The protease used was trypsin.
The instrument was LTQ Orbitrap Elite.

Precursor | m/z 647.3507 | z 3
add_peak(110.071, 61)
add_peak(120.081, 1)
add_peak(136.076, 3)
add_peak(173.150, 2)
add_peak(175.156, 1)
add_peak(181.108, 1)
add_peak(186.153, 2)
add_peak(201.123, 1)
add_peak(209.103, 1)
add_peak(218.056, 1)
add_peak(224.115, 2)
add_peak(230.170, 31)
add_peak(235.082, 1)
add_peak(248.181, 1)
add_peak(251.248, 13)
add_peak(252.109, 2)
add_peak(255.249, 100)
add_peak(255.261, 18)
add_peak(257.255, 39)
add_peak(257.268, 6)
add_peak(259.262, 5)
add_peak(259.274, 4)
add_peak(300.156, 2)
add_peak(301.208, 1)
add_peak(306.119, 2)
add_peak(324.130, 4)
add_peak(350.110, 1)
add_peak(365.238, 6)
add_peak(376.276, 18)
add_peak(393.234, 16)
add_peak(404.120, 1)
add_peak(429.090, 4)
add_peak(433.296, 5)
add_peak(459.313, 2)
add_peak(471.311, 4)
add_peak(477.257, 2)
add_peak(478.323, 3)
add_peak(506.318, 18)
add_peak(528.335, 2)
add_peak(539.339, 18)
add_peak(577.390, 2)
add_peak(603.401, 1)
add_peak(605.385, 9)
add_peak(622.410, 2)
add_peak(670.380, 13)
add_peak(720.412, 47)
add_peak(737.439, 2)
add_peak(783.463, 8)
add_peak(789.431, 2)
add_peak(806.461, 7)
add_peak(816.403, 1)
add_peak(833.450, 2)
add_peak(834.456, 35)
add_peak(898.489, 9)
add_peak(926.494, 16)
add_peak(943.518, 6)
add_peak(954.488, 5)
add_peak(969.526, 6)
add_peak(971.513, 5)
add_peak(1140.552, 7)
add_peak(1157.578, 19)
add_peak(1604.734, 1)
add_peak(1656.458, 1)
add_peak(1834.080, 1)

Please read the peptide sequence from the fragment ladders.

The precursor m/z of 647.3507 at charge 3+ translates to a neutral mass of 1939.030 Da.

y ladder, starting at 19.018 for water plus a proton, read from the C-terminus:
y1 376.276: +357.258 = K(+229.16)
y2 539.339: +163.063 = Y
y3 670.380: +131.041 = M
y4 783.463: +113.083 = L/I
y5 898.489: +115.026 = D
y6 969.526: +71.037 = A
Difference between MH+ and the last y ion: 970.51 = unidentified residues

b series | from N-terminus | start H+ (1.007):
b1 393.234: +392.227 = Y with the terminal +229.16
b2 506.318: +113.084 = L/I
b3 605.385: +99.067 = V
b4 720.412: +115.027 = D
b5 834.456: +114.044 = N
b6 971.513: +137.057 = H
b? 1157.578: +186.065 = a gap that fits W, or A + D, or E + G (order open)

The peptide matched here is [+229.1629]-YLVDNHADLMYK[+229.1629]; its mass is calculated as 1939.028 Da. The ladders do not distinguish L from I.

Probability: 0.99
Ion assignments: 110.071 imm(H), 136.076 imm(Y), 181.108 int HA-CO, 209.103 int HA, 224.115 int NH-CO, 230.170 tag ion, 252.109 int NH, 300.156 int ADL, 324.130 int HAD, 365.238 a1, 376.276 y1, 393.234 b1, 477.257 b6-H2O 2+, 478.323 a2, 506.318 b2, 539.339 y2, 577.390 a3, 605.385 b3, 670.380 y3, 720.412 b4, 783.463 y4, 806.461 a5, 834.456 b5, 898.489 y5, 943.518 a6, 954.488 b6-NH3, 969.526 y6, 971.513 b6, 1140.552 b8-NH3, 1157.578 b8